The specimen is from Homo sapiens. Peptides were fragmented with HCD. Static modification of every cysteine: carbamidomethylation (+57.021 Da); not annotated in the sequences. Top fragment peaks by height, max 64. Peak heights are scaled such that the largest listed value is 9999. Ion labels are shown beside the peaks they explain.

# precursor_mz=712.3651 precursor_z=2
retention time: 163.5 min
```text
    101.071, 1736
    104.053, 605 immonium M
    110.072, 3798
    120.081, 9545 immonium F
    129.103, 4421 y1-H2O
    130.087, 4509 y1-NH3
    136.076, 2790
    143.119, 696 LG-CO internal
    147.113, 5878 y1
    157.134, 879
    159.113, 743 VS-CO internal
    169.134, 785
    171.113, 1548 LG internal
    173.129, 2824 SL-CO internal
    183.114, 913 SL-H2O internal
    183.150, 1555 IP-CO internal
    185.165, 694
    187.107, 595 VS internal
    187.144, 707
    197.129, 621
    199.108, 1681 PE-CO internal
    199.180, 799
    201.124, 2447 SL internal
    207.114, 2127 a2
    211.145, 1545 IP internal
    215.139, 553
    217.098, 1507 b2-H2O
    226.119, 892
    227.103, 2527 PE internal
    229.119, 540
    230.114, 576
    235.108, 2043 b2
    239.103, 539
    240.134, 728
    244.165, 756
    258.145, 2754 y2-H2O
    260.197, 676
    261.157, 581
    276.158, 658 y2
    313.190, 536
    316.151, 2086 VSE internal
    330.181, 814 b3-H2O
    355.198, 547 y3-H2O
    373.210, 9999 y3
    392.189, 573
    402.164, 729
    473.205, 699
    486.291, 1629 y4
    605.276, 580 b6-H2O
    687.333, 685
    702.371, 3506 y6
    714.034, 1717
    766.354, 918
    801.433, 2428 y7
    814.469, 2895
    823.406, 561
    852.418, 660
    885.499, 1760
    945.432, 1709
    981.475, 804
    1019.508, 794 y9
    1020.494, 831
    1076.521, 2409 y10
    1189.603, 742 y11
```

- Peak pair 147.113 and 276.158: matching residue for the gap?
  gap=129.045; residue=glutamate (E); residue mass=129.043

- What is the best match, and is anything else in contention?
    FSLGSMVSEIPEK (0.99)